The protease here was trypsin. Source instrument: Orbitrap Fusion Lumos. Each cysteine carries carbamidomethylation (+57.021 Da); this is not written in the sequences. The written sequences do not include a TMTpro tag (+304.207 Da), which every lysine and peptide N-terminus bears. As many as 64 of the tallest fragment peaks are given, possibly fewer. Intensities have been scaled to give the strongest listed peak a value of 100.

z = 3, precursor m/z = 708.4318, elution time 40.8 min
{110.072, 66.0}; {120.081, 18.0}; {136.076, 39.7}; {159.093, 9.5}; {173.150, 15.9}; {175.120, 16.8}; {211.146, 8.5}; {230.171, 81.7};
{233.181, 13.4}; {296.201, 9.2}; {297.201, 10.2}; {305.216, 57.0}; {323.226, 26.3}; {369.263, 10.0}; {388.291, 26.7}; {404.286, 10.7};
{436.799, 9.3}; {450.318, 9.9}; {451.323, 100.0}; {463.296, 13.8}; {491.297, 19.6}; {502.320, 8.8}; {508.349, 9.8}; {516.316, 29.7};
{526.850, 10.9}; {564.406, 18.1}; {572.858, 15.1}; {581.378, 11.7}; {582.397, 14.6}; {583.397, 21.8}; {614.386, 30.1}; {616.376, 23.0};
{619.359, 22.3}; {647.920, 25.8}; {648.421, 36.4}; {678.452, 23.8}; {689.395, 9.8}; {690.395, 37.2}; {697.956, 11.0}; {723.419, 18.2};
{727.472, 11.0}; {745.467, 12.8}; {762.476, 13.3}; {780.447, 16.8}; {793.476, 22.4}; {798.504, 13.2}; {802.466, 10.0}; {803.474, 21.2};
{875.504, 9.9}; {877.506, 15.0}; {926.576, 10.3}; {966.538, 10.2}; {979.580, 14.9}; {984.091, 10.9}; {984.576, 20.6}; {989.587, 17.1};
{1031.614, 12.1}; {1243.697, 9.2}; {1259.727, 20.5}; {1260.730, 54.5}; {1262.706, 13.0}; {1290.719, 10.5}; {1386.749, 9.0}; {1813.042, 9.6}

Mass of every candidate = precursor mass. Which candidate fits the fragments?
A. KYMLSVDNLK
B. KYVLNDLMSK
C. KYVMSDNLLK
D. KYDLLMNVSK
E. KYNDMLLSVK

A fits best. For the b and y ions, the match counts are 13 for A, 4 for B, 5 for C, 4 for D and 3 for E.

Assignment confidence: firm, 99%
Marked peaks:
m/z 136.08: immonium Y
m/z 305.22: intact tag
m/z 369.26: b1 2+
m/z 451.32: y1
m/z 516.32: b3 2+
m/z 564.41: y2
m/z 572.86: b4 2+
m/z 616.38: b5 2+
m/z 678.45: y3
m/z 723.42: b7 2+
m/z 780.45: b8 2+
m/z 793.48: y4
m/z 979.58: y6
m/z 1031.61: b3
m/z 1386.75: y9